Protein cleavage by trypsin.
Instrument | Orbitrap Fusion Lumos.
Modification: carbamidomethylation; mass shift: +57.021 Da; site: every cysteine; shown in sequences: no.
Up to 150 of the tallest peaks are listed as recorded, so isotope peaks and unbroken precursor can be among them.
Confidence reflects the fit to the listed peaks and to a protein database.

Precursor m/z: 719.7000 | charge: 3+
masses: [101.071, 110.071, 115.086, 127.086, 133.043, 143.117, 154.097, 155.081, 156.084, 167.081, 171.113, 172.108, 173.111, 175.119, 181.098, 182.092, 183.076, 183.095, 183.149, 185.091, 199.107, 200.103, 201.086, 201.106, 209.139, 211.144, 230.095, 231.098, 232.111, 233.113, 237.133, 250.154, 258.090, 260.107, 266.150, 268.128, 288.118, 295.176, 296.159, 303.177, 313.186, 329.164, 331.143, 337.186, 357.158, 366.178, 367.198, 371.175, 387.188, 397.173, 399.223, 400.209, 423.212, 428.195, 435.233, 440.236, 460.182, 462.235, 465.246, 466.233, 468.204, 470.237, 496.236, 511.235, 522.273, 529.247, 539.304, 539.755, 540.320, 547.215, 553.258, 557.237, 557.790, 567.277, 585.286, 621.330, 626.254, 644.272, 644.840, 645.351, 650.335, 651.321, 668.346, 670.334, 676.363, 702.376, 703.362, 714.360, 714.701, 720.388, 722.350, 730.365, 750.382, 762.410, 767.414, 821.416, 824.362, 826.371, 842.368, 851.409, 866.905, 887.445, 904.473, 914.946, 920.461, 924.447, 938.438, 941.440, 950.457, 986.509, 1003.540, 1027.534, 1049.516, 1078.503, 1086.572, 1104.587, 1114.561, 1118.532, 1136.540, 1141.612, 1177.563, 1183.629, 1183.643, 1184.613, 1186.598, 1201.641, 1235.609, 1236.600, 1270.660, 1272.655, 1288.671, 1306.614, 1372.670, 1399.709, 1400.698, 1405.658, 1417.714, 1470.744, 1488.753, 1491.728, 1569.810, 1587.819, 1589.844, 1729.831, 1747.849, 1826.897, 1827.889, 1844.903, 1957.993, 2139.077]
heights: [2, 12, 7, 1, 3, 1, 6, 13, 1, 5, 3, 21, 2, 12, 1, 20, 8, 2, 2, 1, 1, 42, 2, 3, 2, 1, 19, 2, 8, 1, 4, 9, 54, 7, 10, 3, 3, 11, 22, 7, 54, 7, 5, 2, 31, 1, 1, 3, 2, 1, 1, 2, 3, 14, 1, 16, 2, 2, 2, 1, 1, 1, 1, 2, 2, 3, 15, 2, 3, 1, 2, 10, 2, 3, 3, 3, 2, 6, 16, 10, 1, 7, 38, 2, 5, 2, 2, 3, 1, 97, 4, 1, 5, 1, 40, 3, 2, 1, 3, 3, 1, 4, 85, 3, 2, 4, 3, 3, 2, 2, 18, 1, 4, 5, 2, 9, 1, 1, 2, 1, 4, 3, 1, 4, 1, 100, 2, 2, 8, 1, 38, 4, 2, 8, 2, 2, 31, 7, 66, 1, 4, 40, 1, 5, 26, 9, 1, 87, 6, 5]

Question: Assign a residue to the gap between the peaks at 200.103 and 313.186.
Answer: The separation is 113.083, consistent with leucine or isoleucine (L/I) at residue mass 113.084.

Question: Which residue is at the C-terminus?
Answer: That is arginine (R).

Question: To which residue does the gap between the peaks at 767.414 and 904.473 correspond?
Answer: With a residue mass of 137.059, histidine (H) matches the gap of 137.059.

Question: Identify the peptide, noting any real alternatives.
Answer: QALPCVAESPTVHVEVHQR
Estimated probability: 0.99

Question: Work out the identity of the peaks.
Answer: 175.12: y1 +R, 303.18: y2 +Q, 440.24: y3 +H, 539.30: y4 +V, 668.35: y5 +E, 767.41: y6 +V, 904.47: y7 +H, 1003.54: y8 +V, 1104.59: y9 +T, 1201.64: y10 +P, 1288.67: y11 +S, 644.84: y11^2, 1417.71: y12 +E, 1488.75: y13 +A, 1587.82: y14 +V, 1747.85: y15 +C, 1844.90: y16 +P, 1957.99: y17 +L, 200.10: b2 +QA, 313.19: b3 +L, 423.21: y3-NH3, 522.27: y4-NH3, 650.34: y5-H2O, 750.38: y6-NH3, 887.45: y7-NH3, 986.51: y8-NH3, 1086.57: y9-H2O, 1183.63: y10-H2O, 1184.61: y10-NH3, 1270.66: y11-H2O, 1399.71: y12-H2O, 1470.74: y13-H2O, 1569.81: y14-H2O, 1729.83: y15-H2O, 1826.90: y16-H2O, 182.09: b2-H2O, 183.08: b2-NH3, 295.18: b3-H2O, 296.16: b3-NH3, 651.32: b6-H2O, 851.41: b8-H2O, 938.44: b9-H2O, 1136.54: b11-H2O, 1235.61: b12-H2O, 1372.67: b13-H2O, 101.07: a1, 172.11: a2, 143.12: internal VA-CO, 167.08: internal SP-H2O, 171.11: internal VA, 181.10: internal PT-H2O, 183.15: internal LP-CO, 185.09: internal SP, 199.11: internal PT, 201.09: internal AE, 209.14: internal VH-CO, 211.14: internal LP, 230.10: internal PC-CO, 232.11: internal CV-CO, 237.13: internal VH, 258.09: internal PC, 260.11: internal CV, 288.12: internal AES, 331.14: internal CVA, 357.16: internal PCV, 366.18: internal HVE, 371.18: internal LPC, 387.19: internal VAES, 428.20: internal PCVA, 435.23: internal PTVH, 460.18: internal CVAE, 465.25: internal VHVE, 557.24: internal PCVAE, 644.27: internal PCVAES, 110.07: H immonium, 133.04: C(cam) immonium, 173.11: a2 isotope, 183.10: b2-H2O isotope, 201.11: b2 isotope, 231.10: internal PC-CO isotope, 233.11: internal CV-CO isotope, 1827.89: y16-H2O isotope